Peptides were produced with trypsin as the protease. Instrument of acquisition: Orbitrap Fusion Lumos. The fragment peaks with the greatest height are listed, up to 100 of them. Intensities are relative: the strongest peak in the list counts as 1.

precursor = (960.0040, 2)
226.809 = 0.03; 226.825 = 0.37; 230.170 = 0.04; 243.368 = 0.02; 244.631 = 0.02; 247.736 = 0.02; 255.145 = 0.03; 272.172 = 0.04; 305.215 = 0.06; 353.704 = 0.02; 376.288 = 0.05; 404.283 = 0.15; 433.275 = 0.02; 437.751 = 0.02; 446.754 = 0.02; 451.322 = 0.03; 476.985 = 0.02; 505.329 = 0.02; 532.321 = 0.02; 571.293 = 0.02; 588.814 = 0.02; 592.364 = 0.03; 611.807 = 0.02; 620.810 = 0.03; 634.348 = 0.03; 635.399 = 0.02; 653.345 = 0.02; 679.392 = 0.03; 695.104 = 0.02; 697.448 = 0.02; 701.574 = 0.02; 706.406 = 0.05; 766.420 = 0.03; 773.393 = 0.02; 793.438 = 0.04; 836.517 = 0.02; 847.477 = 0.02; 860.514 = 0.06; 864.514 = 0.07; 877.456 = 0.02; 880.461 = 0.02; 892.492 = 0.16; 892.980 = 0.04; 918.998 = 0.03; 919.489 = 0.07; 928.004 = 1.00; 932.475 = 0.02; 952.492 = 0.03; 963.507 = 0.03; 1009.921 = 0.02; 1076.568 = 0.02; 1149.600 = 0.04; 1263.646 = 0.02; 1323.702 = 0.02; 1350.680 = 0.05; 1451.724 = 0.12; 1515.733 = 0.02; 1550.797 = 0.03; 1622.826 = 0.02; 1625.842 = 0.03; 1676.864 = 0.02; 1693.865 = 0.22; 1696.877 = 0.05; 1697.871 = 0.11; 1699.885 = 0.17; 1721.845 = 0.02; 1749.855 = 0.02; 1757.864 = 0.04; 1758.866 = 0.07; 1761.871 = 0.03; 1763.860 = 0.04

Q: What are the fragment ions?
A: 272.172 y2, 532.321 y4, 679.392 y5, 766.420 y6, 880.461 y7, 1515.733 y13, 404.283 b1, 505.329 b2, 592.364 b3, 706.406 b4, 793.438 b5, 892.492 b6, 255.145 y2-NH3, 963.507 y8-CH4SO, 1149.600 y10-CH4SO, 1263.646 y11-CH4SO, 1350.680 y12-CH4SO, 1451.724 y13-CH4SO, 376.288 a1, 864.514 a6, 928.004 precursor-CH4SO 2+, 305.215 tag ion

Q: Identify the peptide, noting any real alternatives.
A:
#1 [+304.2071]-VTSNSVM[+15.9949]NSFFIPR, 99%

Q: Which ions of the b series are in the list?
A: b1, b2, b3, b4, b5 and b6.

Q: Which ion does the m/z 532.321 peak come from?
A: m/z 532.321 corresponds to y4, i.e. the last 4 residues (FIPR), charge 1+.